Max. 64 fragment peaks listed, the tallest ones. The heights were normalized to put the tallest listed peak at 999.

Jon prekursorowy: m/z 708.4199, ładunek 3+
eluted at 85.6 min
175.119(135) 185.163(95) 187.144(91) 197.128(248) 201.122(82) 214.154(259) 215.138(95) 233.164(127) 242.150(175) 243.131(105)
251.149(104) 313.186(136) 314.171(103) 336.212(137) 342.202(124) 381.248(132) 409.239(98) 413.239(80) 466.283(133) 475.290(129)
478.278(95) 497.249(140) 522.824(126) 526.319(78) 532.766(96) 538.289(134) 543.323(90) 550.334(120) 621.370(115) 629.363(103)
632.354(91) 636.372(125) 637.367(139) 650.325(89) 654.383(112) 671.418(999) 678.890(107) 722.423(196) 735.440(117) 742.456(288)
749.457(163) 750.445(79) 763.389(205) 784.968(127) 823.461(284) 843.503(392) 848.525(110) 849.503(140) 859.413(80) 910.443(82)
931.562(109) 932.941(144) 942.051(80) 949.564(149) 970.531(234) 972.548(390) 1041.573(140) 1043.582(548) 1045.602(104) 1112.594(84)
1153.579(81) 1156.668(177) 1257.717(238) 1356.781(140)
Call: QLALEVIVTLAETAPATVRK, probability 0.99
PTMs: none; Intensity explained: 62%; Cleavages seen: 13 of 19; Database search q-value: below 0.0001; From protein: TOG domain-containing protein (100114314, A0A7M7G908); Residues: 275-294; Neutral mass: 2122.238 Da; Residues the ladder does not order: Q1-L2, P15-K20
Fragment matches: 671.418 y6 | 336.212 y6++ | 742.456 y7 | 843.503 y8 | 972.548 y9 | 1043.582 y10 | 1156.668 y11 | 1257.717 y12 | 629.363 y12++ | 1356.781 y13 | 678.890 y13++ | 735.440 y14++ | 784.968 y15++ | 849.503 y16++ | 242.150 b2 | 313.186 b3 | 654.383 b6 | 409.239 b4-NH3 | 538.289 b5-NH3 | 636.372 b6-H2O | 749.457 b7-H2O | 750.445 b7-NH3 | 848.525 b8-H2O | 949.564 b9-H2O | 214.154 a2 | 187.144 internal TL-CO | 197.128 internal TL-H2O | 201.122 internal VT | 215.138 internal TL | 243.131 internal LE | 314.171 internal ALE | 342.202 internal LEV | 413.239 internal ALEV
Probable co-eluting peptide: IHINPGMFTAAFTTAVIYR, 3+, precursor 708.37. Ions: 175.119 y1 | 251.149 b2 | 478.278 b4 | 550.334 y4 | 621.370 y5 | 632.354 b6 | 722.423 y6 | 763.389 b7 | 823.461 y7 | 970.531 y8 | 1041.573 y9 | 1153.579 b11

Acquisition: Biological source: Nasonia vitripennis. The proteins had been digested by trypsin. Instrument for these spectra: Q Exactive HF.